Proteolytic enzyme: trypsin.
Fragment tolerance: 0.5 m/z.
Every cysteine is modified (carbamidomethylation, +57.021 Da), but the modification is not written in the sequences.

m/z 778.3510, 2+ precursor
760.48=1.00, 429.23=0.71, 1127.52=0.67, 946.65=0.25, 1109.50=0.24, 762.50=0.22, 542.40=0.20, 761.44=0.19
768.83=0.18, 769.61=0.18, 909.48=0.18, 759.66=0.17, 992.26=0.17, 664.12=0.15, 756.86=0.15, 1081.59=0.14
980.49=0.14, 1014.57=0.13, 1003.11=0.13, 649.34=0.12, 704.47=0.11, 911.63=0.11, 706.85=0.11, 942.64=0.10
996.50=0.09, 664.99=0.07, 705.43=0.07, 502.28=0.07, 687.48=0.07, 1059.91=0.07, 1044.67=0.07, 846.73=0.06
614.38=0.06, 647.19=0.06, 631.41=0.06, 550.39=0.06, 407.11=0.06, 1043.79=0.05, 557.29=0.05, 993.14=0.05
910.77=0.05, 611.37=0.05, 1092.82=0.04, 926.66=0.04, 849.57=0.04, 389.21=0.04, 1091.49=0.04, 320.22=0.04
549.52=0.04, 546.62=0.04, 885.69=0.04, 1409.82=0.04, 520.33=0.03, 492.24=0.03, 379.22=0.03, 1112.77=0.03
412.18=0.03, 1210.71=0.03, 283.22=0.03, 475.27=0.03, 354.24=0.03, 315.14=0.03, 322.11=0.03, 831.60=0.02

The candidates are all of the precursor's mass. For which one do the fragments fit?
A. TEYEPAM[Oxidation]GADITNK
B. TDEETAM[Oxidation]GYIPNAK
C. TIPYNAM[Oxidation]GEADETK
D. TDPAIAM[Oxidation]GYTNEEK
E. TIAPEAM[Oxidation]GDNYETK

(B)
Matched b and y ions per candidate: 3 for A, 13 for B, 5 for C, 1 for D and 3 for E.

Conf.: 99%
Fragment matches:
* 315.14 = y3-NH3
* 412.18 = y4-NH3
* 429.23 = y4
* 475.27 = b4
* 542.40 = y5
* 647.19 = b6
* 687.48 = y6-H2O
* 705.43 = y6
* 762.50 = y7
* 909.48 = y8
* 980.49 = y9
* 996.50 = b9-H2O
* 1014.57 = b9
* 1081.59 = y10
* 1109.50 = b10-H2O
* 1127.52 = b10
* 1210.71 = y11